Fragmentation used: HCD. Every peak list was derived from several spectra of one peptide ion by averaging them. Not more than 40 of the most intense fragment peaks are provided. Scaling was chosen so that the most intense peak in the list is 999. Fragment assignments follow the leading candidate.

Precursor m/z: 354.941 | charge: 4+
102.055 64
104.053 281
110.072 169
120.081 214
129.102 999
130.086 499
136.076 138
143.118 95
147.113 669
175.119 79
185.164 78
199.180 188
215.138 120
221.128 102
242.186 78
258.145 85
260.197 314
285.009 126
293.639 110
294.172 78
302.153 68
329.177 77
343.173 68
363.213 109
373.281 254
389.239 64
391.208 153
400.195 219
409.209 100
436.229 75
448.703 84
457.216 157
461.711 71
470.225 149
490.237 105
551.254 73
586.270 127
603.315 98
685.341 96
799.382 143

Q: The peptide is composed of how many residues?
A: The peptide is 11 residues long.

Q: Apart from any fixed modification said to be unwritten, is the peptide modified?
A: Nope.

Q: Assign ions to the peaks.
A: [(147.11, "y_1"), (260.20, "y_2"), (373.28, "y_3"), (586.27, "b_4"), (293.64, "b_4 2+"), (685.34, "b_5"), (343.17, "b_5 2+"), (799.38, "b_6"), (400.20, "b_6 2+"), (129.10, "y_1-H2O"), (130.09, "y_1-NH3"), (242.19, "y_2-H2O"), (448.70, "b_7-NH3 2+"), (102.06, "imm E"), (104.05, "imm M"), (110.07, "imm H"), (136.08, "imm Y")]

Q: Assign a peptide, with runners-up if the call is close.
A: HRYEVNNMLLK
Estimated probability: 0.99

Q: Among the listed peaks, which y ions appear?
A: y1, y2 and y3.

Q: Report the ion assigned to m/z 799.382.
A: Ion b_6 is the peak at m/z 799.382: the first 6 residues (HRYEVN), charge 1+.

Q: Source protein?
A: CTP synthase (pyrG, P0A7E5), residues 469 to 479.

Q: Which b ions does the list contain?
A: b4, b5 and b6.